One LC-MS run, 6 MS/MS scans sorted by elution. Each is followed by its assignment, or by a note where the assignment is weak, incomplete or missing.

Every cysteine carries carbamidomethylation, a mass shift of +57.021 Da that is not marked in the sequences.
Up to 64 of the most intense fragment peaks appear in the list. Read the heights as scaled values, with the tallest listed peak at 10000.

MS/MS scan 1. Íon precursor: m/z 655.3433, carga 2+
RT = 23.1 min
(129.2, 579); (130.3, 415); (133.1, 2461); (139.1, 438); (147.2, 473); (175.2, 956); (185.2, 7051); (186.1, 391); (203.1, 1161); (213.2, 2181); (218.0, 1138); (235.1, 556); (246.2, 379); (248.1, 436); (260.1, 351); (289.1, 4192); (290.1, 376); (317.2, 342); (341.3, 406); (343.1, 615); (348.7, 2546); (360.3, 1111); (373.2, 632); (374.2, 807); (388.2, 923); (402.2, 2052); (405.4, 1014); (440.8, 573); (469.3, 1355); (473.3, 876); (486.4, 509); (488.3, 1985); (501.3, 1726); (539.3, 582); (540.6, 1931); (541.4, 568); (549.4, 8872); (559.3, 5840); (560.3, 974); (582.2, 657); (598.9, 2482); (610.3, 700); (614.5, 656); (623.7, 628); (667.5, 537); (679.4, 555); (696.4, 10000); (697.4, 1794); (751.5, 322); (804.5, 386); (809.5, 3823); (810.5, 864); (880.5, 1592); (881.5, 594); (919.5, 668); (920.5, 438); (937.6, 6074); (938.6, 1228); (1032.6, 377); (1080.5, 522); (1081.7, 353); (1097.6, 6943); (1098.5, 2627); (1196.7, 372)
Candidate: LVCGAIHAQNAR (high)
Modifications: only the fixed ones | Molecular formula: C54H92N20O16S | Precursor error: -0.0 ppm | Bonds covered: 11 of 11 | Source protein: Beta-Ig-H3/fasciclin (MSMEI_5061, I7FJJ8) | Residues whose order the peaks leave open: none
Assigned peaks:
(129.2, 579) [unknown]; (130.3, 415) [unknown]; (133.1, 2461) [unknown]; (139.1, 438) [unknown]; (147.2, 473) [unknown]; (175.2, 956) [y1]; (185.2, 7051) [a2]; (186.1, 391) [unknown]; (203.1, 1161) [unknown]; (213.2, 2181) [b2]; (218.0, 1138) [unknown]; (235.1, 556) [unknown]; (246.2, 379) [y2]; (248.1, 436) [unknown]; (260.1, 351) [unknown]; (289.1, 4192) [unknown]; (290.1, 376) [unknown]; (317.2, 342) [unknown]; (341.3, 406) [unknown]; (343.1, 615) [y3-NH3]; (348.7, 2546) [y6++]; (360.3, 1111) [y3]; (373.2, 632) [b3]; (374.2, 807) [unknown]; (388.2, 923) [unknown]; (402.2, 2052) [a4]; (405.4, 1014) [y7++]; (440.8, 573) [y8++]; (469.3, 1355) [y9++]; (473.3, 876) [a5]; (486.4, 509) [unknown]; (488.3, 1985) [y4]; (501.3, 1726) [b5]; (539.3, 582) [unknown]; (540.6, 1931) [unknown]; (541.4, 568) [unknown]; (549.4, 8872) [y10++]; (559.3, 5840) [y5]; (560.3, 974) [y5 M+1]; (582.2, 657) [unknown]; (598.9, 2482) [y11++]; (610.3, 700) [unknown]; (614.5, 656) [b6]; (623.7, 628) [unknown]; (667.5, 537) [unknown]; (679.4, 555) [y6-NH3]; (696.4, 10000) [y6]; (697.4, 1794) [y6 M+1]; (751.5, 322) [b7]; (804.5, 386) [b8-H2O]; (809.5, 3823) [y7]; (810.5, 864) [y7 M+1]; (880.5, 1592) [y8]; (881.5, 594) [y8 M+1]; (919.5, 668) [y9-H2O]; (920.5, 438) [unknown]; (937.6, 6074) [y9]; (938.6, 1228) [y9 M+1]; (1032.6, 377) [unknown]; (1080.5, 522) [y10-NH3]; (1081.7, 353) [y10-NH3 M+1]; (1097.6, 6943) [y10]; (1098.5, 2627) [y10 M+1]; (1196.7, 372) [y11]

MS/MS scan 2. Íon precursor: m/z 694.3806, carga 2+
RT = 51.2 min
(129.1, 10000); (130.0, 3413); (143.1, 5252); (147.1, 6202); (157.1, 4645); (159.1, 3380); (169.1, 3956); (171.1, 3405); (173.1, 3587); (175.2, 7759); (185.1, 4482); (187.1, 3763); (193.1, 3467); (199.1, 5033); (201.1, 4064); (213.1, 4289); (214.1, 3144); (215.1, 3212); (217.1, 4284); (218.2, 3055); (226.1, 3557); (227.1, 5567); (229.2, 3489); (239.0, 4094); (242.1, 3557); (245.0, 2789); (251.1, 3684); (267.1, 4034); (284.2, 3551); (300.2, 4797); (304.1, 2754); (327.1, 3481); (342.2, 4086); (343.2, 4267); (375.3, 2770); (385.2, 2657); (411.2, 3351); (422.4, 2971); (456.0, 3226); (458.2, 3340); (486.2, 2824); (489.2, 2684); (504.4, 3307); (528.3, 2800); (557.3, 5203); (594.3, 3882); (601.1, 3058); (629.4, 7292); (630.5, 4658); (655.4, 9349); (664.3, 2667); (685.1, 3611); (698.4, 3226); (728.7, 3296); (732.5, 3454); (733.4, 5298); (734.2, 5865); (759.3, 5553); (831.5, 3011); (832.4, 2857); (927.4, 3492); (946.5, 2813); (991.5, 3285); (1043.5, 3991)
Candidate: IIDNAAVSAASVTR (low)
Assigned peaks:
(129.1, 10000) [unknown]; (130.0, 3413) [unknown]; (143.1, 5252) [unknown]; (147.1, 6202) [unknown]; (157.1, 4645) [y1-H2O]; (159.1, 3380) [unknown]; (169.1, 3956) [unknown]; (171.1, 3405) [unknown]; (173.1, 3587) [unknown]; (175.2, 7759) [y1]; (185.1, 4482) [unknown]; (187.1, 3763) [unknown]; (193.1, 3467) [unknown]; (199.1, 5033) [a2]; (201.1, 4064) [unknown]; (213.1, 4289) [unknown]; (214.1, 3144) [unknown]; (215.1, 3212) [unknown]; (217.1, 4284) [unknown]; (218.2, 3055) [unknown]; (226.1, 3557) [unknown]; (227.1, 5567) [b2]; (229.2, 3489) [unknown]; (239.0, 4094) [unknown]; (242.1, 3557) [unknown]; (245.0, 2789) [unknown]; (251.1, 3684) [unknown]; (267.1, 4034) [unknown]; (284.2, 3551) [unknown]; (300.2, 4797) [unknown]; (304.1, 2754) [unknown]; (327.1, 3481) [unknown]; (342.2, 4086) [b3]; (343.2, 4267) [unknown]; (375.3, 2770) [y3]; (385.2, 2657) [unknown]; (411.2, 3351) [unknown]; (422.4, 2971) [y9-H2O++]; (456.0, 3226) [unknown]; (458.2, 3340) [unknown]; (486.2, 2824) [unknown]; (489.2, 2684) [unknown]; (504.4, 3307) [unknown]; (528.3, 2800) [unknown]; (557.3, 5203) [unknown]; (594.3, 3882) [unknown]; (601.1, 3058) [unknown]; (629.4, 7292) [unknown]; (630.5, 4658) [unknown]; (655.4, 9349) [unknown]; (664.3, 2667) [unknown]; (685.1, 3611) [unknown]; (698.4, 3226) [unknown]; (728.7, 3296) [unknown]; (732.5, 3454) [unknown]; (733.4, 5298) [unknown]; (734.2, 5865) [unknown]; (759.3, 5553) [unknown]; (831.5, 3011) [unknown]; (832.4, 2857) [unknown]; (927.4, 3492) [unknown]; (946.5, 2813) [unknown]; (991.5, 3285) [unknown]; (1043.5, 3991) [unknown]

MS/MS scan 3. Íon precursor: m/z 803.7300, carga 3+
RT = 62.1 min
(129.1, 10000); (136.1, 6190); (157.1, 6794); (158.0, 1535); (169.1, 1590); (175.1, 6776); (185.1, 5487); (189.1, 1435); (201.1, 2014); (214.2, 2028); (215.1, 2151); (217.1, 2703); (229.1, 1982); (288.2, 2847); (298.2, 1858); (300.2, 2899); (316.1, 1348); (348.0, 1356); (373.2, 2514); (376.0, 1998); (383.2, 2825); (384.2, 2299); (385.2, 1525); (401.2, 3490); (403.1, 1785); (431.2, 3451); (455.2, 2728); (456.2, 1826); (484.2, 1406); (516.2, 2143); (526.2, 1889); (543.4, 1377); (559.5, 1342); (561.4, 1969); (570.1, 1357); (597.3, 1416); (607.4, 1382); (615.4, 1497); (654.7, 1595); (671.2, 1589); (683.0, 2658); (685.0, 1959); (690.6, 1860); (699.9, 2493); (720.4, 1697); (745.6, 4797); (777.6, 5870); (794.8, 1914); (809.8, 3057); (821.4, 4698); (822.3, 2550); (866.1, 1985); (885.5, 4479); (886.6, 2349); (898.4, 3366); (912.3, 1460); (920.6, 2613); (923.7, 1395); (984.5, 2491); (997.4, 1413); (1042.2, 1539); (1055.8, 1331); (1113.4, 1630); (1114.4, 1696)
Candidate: ALDTVDIKPYDGHVTLYM(+15.99)ADR (high)
Modifications: oxidation on M18 | Molecular formula: C106H165N27O35S | Precursor error: -0.0 ppm | Bonds covered: 9 of 20 | Residues whose order the peaks leave open: A1-L2, V5-D6, I7-K8, P9-H13, T15-L16, Y17-D20
Assigned peaks:
(129.1, 10000) [unknown]; (136.1, 6190) [Imm-Y]; (157.1, 6794) [a2 or y1-H2O]; (158.0, 1535) [unknown]; (169.1, 1590) [unknown]; (175.1, 6776) [y1]; (185.1, 5487) [b2]; (189.1, 1435) [unknown]; (201.1, 2014) [unknown]; (214.2, 2028) [unknown]; (215.1, 2151) [unknown]; (217.1, 2703) [unknown]; (229.1, 1982) [unknown]; (288.2, 2847) [unknown]; (298.2, 1858) [unknown]; (300.2, 2899) [b3]; (316.1, 1348) [unknown]; (348.0, 1356) [unknown]; (373.2, 2514) [a4]; (376.0, 1998) [unknown]; (383.2, 2825) [b4-H2O]; (384.2, 2299) [unknown]; (385.2, 1525) [unknown]; (401.2, 3490) [b4]; (403.1, 1785) [unknown]; (431.2, 3451) [unknown]; (455.2, 2728) [unknown]; (456.2, 1826) [unknown]; (484.2, 1406) [unknown]; (516.2, 2143) [unknown]; (526.2, 1889) [unknown]; (543.4, 1377) [unknown]; (559.5, 1342) [unknown]; (561.4, 1969) [y9++ or y14+++]; (570.1, 1357) [unknown]; (597.3, 1416) [b6-H2O]; (607.4, 1382) [b11-H2O++]; (615.4, 1497) [b6]; (654.7, 1595) [unknown]; (671.2, 1589) [y5]; (683.0, 2658) [unknown]; (685.0, 1959) [unknown]; (690.6, 1860) [unknown]; (699.9, 2493) [unknown]; (720.4, 1697) [unknown]; (745.6, 4797) [unknown]; (777.6, 5870) [y13++]; (794.8, 1914) [unknown]; (809.8, 3057) [unknown]; (821.4, 4698) [unknown]; (822.3, 2550) [unknown]; (866.1, 1985) [unknown]; (885.5, 4479) [y7]; (886.6, 2349) [y7 M+1]; (898.4, 3366) [y15++]; (912.3, 1460) [unknown]; (920.6, 2613) [unknown]; (923.7, 1395) [unknown]; (984.5, 2491) [y8]; (997.4, 1413) [unknown]; (1042.2, 1539) [unknown]; (1055.8, 1331) [y18++]; (1113.4, 1630) [y19++]; (1114.4, 1696) [unknown]

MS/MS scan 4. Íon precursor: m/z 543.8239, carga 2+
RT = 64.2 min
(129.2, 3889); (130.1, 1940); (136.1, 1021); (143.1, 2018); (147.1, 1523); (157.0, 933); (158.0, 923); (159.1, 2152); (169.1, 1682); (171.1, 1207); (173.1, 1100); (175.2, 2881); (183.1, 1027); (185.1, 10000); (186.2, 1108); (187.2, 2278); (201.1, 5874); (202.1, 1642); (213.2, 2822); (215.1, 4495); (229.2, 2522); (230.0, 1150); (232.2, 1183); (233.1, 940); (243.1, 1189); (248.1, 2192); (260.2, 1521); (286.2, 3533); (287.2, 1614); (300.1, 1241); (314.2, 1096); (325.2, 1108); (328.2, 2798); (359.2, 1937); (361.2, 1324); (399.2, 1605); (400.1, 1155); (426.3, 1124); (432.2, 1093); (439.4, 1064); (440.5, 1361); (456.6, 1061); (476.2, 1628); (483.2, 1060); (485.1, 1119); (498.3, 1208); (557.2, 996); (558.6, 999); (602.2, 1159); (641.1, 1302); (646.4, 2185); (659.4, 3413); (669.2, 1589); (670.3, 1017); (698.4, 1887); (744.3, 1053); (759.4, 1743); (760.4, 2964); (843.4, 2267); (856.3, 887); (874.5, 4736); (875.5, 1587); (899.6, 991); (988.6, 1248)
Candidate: LVDLGLVETK (high)
Modifications: none | Molecular formula: C49H87N11O16 | Precursor error: +0.0 ppm | Bonds covered: 7 of 9 | Residues whose order the peaks leave open: L1-V2, V7-E8
Assigned peaks:
(129.2, 3889) [y1-H2O]; (130.1, 1940) [unknown]; (136.1, 1021) [unknown]; (143.1, 2018) [unknown]; (147.1, 1523) [y1]; (157.0, 933) [unknown]; (158.0, 923) [unknown]; (159.1, 2152) [unknown]; (169.1, 1682) [unknown]; (171.1, 1207) [unknown]; (173.1, 1100) [unknown]; (175.2, 2881) [unknown]; (183.1, 1027) [unknown]; (185.1, 10000) [a2]; (186.2, 1108) [unknown]; (187.2, 2278) [unknown]; (201.1, 5874) [unknown]; (202.1, 1642) [unknown]; (213.2, 2822) [b2]; (215.1, 4495) [unknown]; (229.2, 2522) [unknown]; (230.0, 1150) [unknown]; (232.2, 1183) [unknown]; (233.1, 940) [unknown]; (243.1, 1189) [unknown]; (248.1, 2192) [y2]; (260.2, 1521) [unknown]; (286.2, 3533) [y5-H2O++]; (287.2, 1614) [unknown]; (300.1, 1241) [a3]; (314.2, 1096) [unknown]; (325.2, 1108) [unknown]; (328.2, 2798) [b3]; (359.2, 1937) [y3-H2O]; (361.2, 1324) [unknown]; (399.2, 1605) [unknown]; (400.1, 1155) [unknown]; (426.3, 1124) [unknown]; (432.2, 1093) [unknown]; (439.4, 1064) [unknown]; (440.5, 1361) [unknown]; (456.6, 1061) [unknown]; (476.2, 1628) [y4]; (483.2, 1060) [unknown]; (485.1, 1119) [unknown]; (498.3, 1208) [b5]; (557.2, 996) [unknown]; (558.6, 999) [unknown]; (602.2, 1159) [unknown]; (641.1, 1302) [unknown]; (646.4, 2185) [y6]; (659.4, 3413) [unknown]; (669.2, 1589) [unknown]; (670.3, 1017) [unknown]; (698.4, 1887) [unknown]; (744.3, 1053) [unknown]; (759.4, 1743) [y7]; (760.4, 2964) [unknown]; (843.4, 2267) [unknown]; (856.3, 887) [unknown]; (874.5, 4736) [y8]; (875.5, 1587) [y8 M+1]; (899.6, 991) [unknown]; (988.6, 1248) [unknown]

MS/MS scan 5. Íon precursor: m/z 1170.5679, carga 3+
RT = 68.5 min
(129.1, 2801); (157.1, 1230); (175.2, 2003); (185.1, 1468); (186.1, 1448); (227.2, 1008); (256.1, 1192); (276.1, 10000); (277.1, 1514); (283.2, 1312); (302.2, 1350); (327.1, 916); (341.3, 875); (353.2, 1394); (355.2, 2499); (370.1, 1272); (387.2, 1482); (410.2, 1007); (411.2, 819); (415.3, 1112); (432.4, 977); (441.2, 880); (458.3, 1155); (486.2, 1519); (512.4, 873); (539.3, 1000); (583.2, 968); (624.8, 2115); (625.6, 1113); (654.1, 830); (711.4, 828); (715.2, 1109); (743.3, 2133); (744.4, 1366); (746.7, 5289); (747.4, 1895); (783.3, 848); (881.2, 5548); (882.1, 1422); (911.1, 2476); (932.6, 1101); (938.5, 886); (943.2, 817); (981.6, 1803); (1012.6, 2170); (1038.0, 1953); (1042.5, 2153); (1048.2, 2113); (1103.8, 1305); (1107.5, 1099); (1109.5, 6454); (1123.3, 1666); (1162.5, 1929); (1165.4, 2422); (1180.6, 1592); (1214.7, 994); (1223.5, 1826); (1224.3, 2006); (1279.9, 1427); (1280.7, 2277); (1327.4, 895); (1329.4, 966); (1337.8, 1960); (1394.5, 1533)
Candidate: GKPSPEQLDLSNGLLSLPGDGADAYRDGHGTDTR (fairly high)
Modifications: none | Molecular formula: C147H233N45O55 | Precursor error: +0.0 ppm | Bonds covered: 9 of 33 | Source protein: Putative aminotransferase MSMEG_6286/MSMEI_6121 (MSMEG_6286, A0R5R7) | Residues whose order the peaks leave open: G1-P3, P5-D9, S11-L17, P18-D20, G21-D27, G28-D32
Assigned peaks:
(129.1, 2801) [unknown]; (157.1, 1230) [y1-H2O]; (175.2, 2003) [y1]; (185.1, 1468) [unknown]; (186.1, 1448) [unknown]; (227.2, 1008) [unknown]; (256.1, 1192) [unknown]; (276.1, 10000) [y2]; (277.1, 1514) [unknown]; (283.2, 1312) [b3]; (302.2, 1350) [unknown]; (327.1, 916) [unknown]; (341.3, 875) [unknown]; (353.2, 1394) [b4-NH3]; (355.2, 2499) [unknown]; (370.1, 1272) [b4]; (387.2, 1482) [unknown]; (410.2, 1007) [unknown]; (411.2, 819) [unknown]; (415.3, 1112) [unknown]; (432.4, 977) [unknown]; (441.2, 880) [unknown]; (458.3, 1155) [unknown]; (486.2, 1519) [unknown]; (512.4, 873) [unknown]; (539.3, 1000) [unknown]; (583.2, 968) [unknown]; (624.8, 2115) [unknown]; (625.6, 1113) [unknown]; (654.1, 830) [unknown]; (711.4, 828) [unknown]; (715.2, 1109) [unknown]; (743.3, 2133) [y7]; (744.4, 1366) [unknown]; (746.7, 5289) [y14++]; (747.4, 1895) [unknown]; (783.3, 848) [unknown]; (881.2, 5548) [y17++]; (882.1, 1422) [unknown]; (911.1, 2476) [unknown]; (932.6, 1101) [unknown]; (938.5, 886) [unknown]; (943.2, 817) [unknown]; (981.6, 1803) [unknown]; (1012.6, 2170) [unknown]; (1038.0, 1953) [unknown]; (1042.5, 2153) [unknown]; (1048.2, 2113) [unknown]; (1103.8, 1305) [unknown]; (1107.5, 1099) [unknown]; (1109.5, 6454) [unknown]; (1123.3, 1666) [unknown]; (1162.5, 1929) [unknown]; (1165.4, 2422) [unknown]; (1180.6, 1592) [unknown]; (1214.7, 994) [unknown]; (1223.5, 1826) [y24++]; (1224.3, 2006) [unknown]; (1279.9, 1427) [y25++]; (1280.7, 2277) [unknown]; (1327.4, 895) [unknown]; (1329.4, 966) [unknown]; (1337.8, 1960) [unknown]; (1394.5, 1533) [unknown]

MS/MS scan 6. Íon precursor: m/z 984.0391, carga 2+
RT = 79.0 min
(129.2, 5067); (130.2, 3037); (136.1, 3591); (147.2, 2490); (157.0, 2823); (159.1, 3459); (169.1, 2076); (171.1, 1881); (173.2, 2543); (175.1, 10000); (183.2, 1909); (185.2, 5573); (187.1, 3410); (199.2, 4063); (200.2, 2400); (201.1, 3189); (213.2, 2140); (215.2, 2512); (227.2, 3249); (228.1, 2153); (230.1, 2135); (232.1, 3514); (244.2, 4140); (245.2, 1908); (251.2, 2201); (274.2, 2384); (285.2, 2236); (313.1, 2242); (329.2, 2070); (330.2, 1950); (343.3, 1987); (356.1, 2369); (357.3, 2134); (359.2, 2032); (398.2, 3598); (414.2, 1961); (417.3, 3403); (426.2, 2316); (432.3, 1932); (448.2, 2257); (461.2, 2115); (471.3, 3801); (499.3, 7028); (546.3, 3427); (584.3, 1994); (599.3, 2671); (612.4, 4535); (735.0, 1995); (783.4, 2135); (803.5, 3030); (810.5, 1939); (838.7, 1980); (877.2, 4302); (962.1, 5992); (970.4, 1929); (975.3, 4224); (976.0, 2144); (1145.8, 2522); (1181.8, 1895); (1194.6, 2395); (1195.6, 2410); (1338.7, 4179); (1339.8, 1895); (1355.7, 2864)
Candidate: TIFHLPGLTAVRDELER (fairly high)
Modifications: none | Molecular formula: C88H143N25O26 | Precursor error: +0.0 ppm | Bonds covered: 7 of 16 | Residues whose order the peaks leave open: T1-I2, P6-D13, L15-E16
Assigned peaks:
(129.2, 5067) [unknown]; (130.2, 3037) [unknown]; (136.1, 3591) [unknown]; (147.2, 2490) [unknown]; (157.0, 2823) [y1-H2O]; (159.1, 3459) [unknown]; (169.1, 2076) [unknown]; (171.1, 1881) [unknown]; (173.2, 2543) [unknown]; (175.1, 10000) [y1]; (183.2, 1909) [unknown]; (185.2, 5573) [unknown]; (187.1, 3410) [a2]; (199.2, 4063) [unknown]; (200.2, 2400) [unknown]; (201.1, 3189) [unknown]; (213.2, 2140) [unknown]; (215.2, 2512) [b2]; (227.2, 3249) [unknown]; (228.1, 2153) [unknown]; (230.1, 2135) [unknown]; (232.1, 3514) [unknown]; (244.2, 4140) [unknown]; (245.2, 1908) [unknown]; (251.2, 2201) [unknown]; (274.2, 2384) [unknown]; (285.2, 2236) [unknown]; (313.1, 2242) [unknown]; (329.2, 2070) [unknown]; (330.2, 1950) [unknown]; (343.3, 1987) [unknown]; (356.1, 2369) [unknown]; (357.3, 2134) [unknown]; (359.2, 2032) [unknown]; (398.2, 3598) [unknown]; (414.2, 1961) [unknown]; (417.3, 3403) [y3]; (426.2, 2316) [unknown]; (432.3, 1932) [unknown]; (448.2, 2257) [unknown]; (461.2, 2115) [unknown]; (471.3, 3801) [a4]; (499.3, 7028) [b4]; (546.3, 3427) [y4]; (584.3, 1994) [a5]; (599.3, 2671) [unknown]; (612.4, 4535) [b5]; (735.0, 1995) [y13++]; (783.4, 2135) [unknown]; (803.5, 3030) [y14++]; (810.5, 1939) [unknown]; (838.7, 1980) [unknown]; (877.2, 4302) [y15++]; (962.1, 5992) [unknown]; (970.4, 1929) [unknown]; (975.3, 4224) [precursor-H2O++]; (976.0, 2144) [unknown]; (1145.8, 2522) [unknown]; (1181.8, 1895) [unknown]; (1194.6, 2395) [unknown]; (1195.6, 2410) [unknown]; (1338.7, 4179) [unknown]; (1339.8, 1895) [unknown]; (1355.7, 2864) [y12]

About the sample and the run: The origin of the sample is Mycolicibacterium smegmatis. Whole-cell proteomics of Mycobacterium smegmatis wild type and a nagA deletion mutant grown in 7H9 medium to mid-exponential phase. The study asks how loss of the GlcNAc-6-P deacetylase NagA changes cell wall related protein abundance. The sample: material: whole cells; medium: Middlebrook 7H9; time: mid-exponential phase (OD600 0.8); genotype: nagA deletion mutant. The digest was prepared with trypsin. Instrument of acquisition: Orbitrap Fusion. The fragment scans are low resolution (about ±0.5 m/z).